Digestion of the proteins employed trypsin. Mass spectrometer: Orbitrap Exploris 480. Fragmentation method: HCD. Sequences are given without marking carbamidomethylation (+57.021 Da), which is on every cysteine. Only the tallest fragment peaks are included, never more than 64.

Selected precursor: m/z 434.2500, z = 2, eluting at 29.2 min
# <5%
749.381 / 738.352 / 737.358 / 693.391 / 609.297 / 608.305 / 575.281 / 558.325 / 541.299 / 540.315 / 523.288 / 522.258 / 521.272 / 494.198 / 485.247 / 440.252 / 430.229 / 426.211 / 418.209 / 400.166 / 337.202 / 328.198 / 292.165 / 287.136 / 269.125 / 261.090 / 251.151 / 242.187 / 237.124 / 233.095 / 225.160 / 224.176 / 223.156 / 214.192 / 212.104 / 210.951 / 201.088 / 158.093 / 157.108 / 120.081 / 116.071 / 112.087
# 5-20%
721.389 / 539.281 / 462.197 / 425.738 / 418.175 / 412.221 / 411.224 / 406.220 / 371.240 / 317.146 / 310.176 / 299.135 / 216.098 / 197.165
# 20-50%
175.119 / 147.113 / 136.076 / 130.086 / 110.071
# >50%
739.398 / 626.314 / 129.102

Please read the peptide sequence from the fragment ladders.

Precursor: m/z 434.2500; charge: 2+; neutral mass: 866.485 Da.

For the y series, read from the C-terminus and start from water plus a proton (19.018):
y1 147.113: +128.095 = K
y2 310.176: +163.063 = Y
y3 411.224: +101.048 = T
y4 539.281: +128.057 = Q
y5 626.314: +87.033 = S
y6 739.398: +113.084 = L/I
Interval from the last y ion to the full peptide (MH+): 128.09 = K

b fragments, read from the N-terminus, starting with one proton (1.007):
b2 242.187: +241.180 = a gap that may be K + L/I (this step gives no order)
b ion 558.325: +316.138 = a gap that may be C(+57.02) + R (this step gives no order)
b ion 721.389: +163.064 = Y
The last b ion falls 128.09 short of MH+ minus water, which corresponds to K

Calculated mass 866.486 Da; matched peptide KLSQTYK. Caveat: nothing in these steps tells L from I.

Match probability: 0.99
Peak labels: 129.10: y1-H2O+ | 130.09: y1-NH3+ | 136.08: imm(Y) | 147.11: y1+ | 214.19: a2+ | 216.10: int(SQ) | 224.18: b2-H2O+ | 225.16: b2-NH3+ | 242.19: b2+ | 292.17: y2-H2O+ | 299.14: int(SQT-H2O) | 310.18: y2+ | 317.15: int(SQT) | 411.22: y3+ | 425.74: parent-NH3++ | 430.23: int(LSQT) | 440.25: b4-NH3+ | 521.27: y4-H2O+ | 522.26: y4-NH3+ | 539.28: y4+ | 540.32: b5-H2O+ | 541.30: b5-NH3+ | 558.33: b5+ | 608.31: y5-H2O+ | 626.31: y5+ | 693.39: a6+ | 721.39: b6+ | 739.40: y6+